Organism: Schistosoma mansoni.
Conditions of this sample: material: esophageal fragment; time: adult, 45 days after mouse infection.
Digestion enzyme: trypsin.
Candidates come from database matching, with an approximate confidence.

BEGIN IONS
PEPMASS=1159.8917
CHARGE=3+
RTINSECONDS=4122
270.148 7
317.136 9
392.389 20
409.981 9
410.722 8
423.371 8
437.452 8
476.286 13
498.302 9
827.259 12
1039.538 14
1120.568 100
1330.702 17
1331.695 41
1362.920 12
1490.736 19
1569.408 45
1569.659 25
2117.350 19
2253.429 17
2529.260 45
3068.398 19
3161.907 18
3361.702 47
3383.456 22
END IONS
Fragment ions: 1120.568 (y10) | 1330.702 (y12) | 1490.736 (y13) | 2529.260 (y23) | 476.286 (PPAPI internal)
Peptide candidates: {"IDC[+57.0215]STDGSLPPAPISFSIEC[+57.0215]PLPPTAVVEHDR": "60%"}
Neutral mass: 3476.653 Da